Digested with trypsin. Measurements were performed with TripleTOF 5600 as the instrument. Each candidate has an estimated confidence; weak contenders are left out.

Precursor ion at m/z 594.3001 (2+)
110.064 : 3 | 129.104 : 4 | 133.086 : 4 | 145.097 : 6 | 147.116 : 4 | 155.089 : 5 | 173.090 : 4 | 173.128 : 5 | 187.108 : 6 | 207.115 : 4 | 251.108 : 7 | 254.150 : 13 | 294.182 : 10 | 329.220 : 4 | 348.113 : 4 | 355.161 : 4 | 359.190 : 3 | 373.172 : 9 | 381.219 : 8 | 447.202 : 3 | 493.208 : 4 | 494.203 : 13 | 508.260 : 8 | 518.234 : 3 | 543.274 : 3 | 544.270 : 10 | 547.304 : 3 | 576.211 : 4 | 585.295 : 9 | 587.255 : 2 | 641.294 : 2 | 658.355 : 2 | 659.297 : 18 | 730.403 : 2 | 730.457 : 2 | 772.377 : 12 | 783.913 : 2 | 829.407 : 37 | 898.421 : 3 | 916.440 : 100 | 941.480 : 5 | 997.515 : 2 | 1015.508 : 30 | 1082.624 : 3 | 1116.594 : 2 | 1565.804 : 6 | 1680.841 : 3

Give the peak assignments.
129.104 y1-H2O; 145.097 a2; 173.090 b2; 187.108 internal VS; 254.150 b3-H2O; 294.182 y2; 359.190 b4; 373.172 internal SGID; 381.219 y3; 508.260 y9(2+); 544.270 y4; 585.295 p-H2O(2+); 641.294 y5-H2O; 659.297 y5; 772.377 y6; 829.407 y7; 898.421 y8-H2O; 916.440 y8; 997.515 y9-H2O; 1015.508 y9

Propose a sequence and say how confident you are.
* ATVSGIDYSFK [very high, 99%]

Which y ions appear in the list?
y2, y3, y4, y5, y6, y7, y8 and y9.